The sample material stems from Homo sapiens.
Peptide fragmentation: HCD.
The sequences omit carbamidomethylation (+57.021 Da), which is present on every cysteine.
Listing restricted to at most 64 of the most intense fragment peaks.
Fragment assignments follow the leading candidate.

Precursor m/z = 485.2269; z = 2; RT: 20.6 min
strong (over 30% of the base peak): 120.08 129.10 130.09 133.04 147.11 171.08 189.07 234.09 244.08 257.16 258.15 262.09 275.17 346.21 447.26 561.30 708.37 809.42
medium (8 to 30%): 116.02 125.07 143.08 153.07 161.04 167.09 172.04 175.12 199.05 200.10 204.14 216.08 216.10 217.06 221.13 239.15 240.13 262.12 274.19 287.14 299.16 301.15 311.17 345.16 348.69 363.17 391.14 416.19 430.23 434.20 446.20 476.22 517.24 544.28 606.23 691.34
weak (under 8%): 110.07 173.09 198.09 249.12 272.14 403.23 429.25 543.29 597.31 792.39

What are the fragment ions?
  147.11 y1 +K
  275.17 y2 +Q
  346.21 y3 +A
  447.26 y4 +T
  561.30 y5 +N
  708.37 y6 +F
  809.42 y7 +T
  262.09 b2 +CT
  129.10 y1-H2O
  130.09 y1-NH3
  257.16 y2-H2O
  258.15 y2-NH3
  429.25 y4-H2O
  430.23 y4-NH3
  543.29 y5-H2O
  544.28 y5-NH3
  691.34 y6-NH3
  792.39 y7-NH3
  244.08 b2-H2O
  391.14 b3-H2O
  606.23 b5-H2O
  133.04 a1
  234.09 a2
  476.22 precursor-H2O(2+)
  173.09 int(TA)
  198.09 int(NT-H2O)
  200.10 int(AQ)
  216.10 int(NT)
  221.13 int(TF-CO)
  249.12 int(TF)
  262.12 int(FN)
  287.14 int(NTA)
  301.15 int(TAQ)
  345.16 int(TFN-H2O)
  363.17 int(TFN)
  434.20 int(FNTA)
  120.08 imm F

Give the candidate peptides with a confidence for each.
CTFNTAQK
Chance of being right: 99%

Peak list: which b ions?
b2.

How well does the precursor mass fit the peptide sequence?
Compared with the calculated m/z (485.2266), the error amounts to +0.7 ppm.

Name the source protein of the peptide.
Dihydropyrimidinase-related protein 2 (DPYSL2, Q16555), residues 334 to 341.